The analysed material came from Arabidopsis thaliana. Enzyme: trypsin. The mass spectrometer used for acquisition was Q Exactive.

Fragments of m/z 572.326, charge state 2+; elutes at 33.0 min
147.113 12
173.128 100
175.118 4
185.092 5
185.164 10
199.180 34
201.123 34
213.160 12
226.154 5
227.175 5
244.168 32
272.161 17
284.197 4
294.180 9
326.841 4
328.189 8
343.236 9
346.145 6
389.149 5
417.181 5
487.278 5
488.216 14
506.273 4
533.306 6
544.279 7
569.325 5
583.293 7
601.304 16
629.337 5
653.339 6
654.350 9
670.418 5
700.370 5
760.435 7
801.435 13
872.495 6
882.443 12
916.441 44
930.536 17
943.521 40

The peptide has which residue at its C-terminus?
The residue is lysine (K).

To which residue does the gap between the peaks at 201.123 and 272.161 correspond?
The gap comes to 71.038. The residue that fits is alanine (A), residue mass 71.037.

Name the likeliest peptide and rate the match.
1) TVAAMDVLVPK	0.99

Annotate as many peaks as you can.
a2	173.128
y9	943.521
b2	201.123
y2	244.168
b3	272.161
internal VL	213.160
y1	147.113
internal VL-CO	185.164
y3	343.236
internal DVL	328.189
y8	872.495
internal MDV	346.145
internal AMDV	417.181
y6	670.418
internal AAMD	389.149
y2-H2O	226.154

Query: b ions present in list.
b2 and b3.

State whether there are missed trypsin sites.
None.

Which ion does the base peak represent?
mz=173.128; ion=a2; description=the first 2 residues (TV), charge 1+, minus CO

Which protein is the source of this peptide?
Asparagine--tRNA ligase, cytoplasmic 1 (SYNC1, Q9SW96), residues 482 to 492 (not unique: other genes encoding it, 5).